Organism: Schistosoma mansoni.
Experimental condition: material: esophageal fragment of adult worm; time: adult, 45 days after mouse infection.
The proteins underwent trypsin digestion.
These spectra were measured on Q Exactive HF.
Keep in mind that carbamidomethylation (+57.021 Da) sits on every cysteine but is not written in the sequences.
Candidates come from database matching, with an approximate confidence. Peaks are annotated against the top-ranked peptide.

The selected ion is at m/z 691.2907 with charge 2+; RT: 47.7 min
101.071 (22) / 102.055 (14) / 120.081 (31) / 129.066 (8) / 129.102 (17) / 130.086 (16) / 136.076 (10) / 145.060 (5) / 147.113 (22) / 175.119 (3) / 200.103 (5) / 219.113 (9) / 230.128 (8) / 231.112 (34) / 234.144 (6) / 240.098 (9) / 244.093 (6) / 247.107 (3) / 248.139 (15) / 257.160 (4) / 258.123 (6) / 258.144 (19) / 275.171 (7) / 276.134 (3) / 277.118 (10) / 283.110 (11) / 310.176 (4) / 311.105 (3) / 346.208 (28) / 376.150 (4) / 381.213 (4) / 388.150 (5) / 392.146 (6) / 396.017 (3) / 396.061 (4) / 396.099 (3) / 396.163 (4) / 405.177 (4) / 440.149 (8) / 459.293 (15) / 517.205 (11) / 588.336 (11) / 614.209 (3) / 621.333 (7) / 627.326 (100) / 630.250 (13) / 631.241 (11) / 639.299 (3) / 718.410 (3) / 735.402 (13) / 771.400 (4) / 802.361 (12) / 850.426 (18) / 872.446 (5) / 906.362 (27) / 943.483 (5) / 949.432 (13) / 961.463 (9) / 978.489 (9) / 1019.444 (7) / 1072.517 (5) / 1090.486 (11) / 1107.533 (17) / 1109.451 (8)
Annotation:
147.113 y_1 +K
234.144 y_2 +S
381.213 y_3 +F
639.299 y_5 +EE
802.361 y_6 +Y
949.432 y_7 +F
1109.451 y_8 +C
145.060 b_2 +SG
129.102 y_1-H2O
130.086 y_1-NH3
101.071 imm. Q
102.055 imm. E
120.081 imm. F
136.076 imm. Y
Plausible peptides:
1) SGQCFYEEFSK (very high)
Elemental formula: C61H84N14O21S | Precursor mass error: +0.9 ppm | Explained intensity: 25% | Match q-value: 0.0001 | Taxon: Schistosoma mansoni | Observed mass: 1380.567 Da
Probable co-eluting peptide: QFEQDFEIAQK, 2+, precursor 691.83. Ions: y_2 275.171, b_2 276.134, y_3 346.208, b_3 405.177, y_4 459.293, y_5 588.336, y_6 735.402, y_7 850.426, y_8 978.489, y_9 1107.533